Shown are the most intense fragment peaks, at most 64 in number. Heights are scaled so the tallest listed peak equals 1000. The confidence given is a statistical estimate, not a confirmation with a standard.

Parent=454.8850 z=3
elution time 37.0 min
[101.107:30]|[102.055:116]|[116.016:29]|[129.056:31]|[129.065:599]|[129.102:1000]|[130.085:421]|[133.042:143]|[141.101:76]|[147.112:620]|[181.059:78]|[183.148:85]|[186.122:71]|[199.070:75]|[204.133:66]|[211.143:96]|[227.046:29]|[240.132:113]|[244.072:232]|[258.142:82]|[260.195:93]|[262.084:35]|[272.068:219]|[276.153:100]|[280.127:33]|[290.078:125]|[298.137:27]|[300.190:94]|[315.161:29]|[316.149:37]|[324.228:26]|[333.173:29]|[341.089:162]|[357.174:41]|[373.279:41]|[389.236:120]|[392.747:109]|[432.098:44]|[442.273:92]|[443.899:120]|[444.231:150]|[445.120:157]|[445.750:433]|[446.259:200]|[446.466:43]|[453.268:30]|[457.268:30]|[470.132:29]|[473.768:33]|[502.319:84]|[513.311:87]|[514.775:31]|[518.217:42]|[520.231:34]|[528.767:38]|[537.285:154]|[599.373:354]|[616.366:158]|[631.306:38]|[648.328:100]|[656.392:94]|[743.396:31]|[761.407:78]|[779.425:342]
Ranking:
1. EC[+57.0215]C[+57.0215]EK[+57.0215]PLLEK 0.75
2. EC[+57.0215]C[+57.0215]E[+57.0215]KPLLEK 0.10
The peaks do not settle the modification site.
Protein: Albumin (ALB, P02768)
Observed mass: 1361.633 Da
Peak identities for the leading candidate: 147.112 y1, 276.153 y2, 389.236 y3, 502.319 y4, 599.373 y5, 300.190 y5²⁺, 392.747 y6²⁺, 457.268 y7²⁺, 537.285 y8²⁺, 290.078 b2, 129.102 y1-H2O, 130.085 y1-NH3, 258.142 y2-H2O, 528.767 y8-NH3²⁺, 272.068 b2-H2O, 432.098 b3-H2O, 102.055 a1, 262.084 a2, 324.228 internal PLL, 453.268 internal PLLE, 101.107 K immonium, 133.042 C(cam) immonium

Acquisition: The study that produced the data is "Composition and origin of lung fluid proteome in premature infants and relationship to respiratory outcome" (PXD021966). Sampled organism(s): Homo sapiens. Recorded for this sample: material: blood plasma; clinical group: intubated premature infant with lung injury. The proteins underwent trypsin digestion. The mass spectrometer used was Q Exactive, with HCD as the fragmentation method.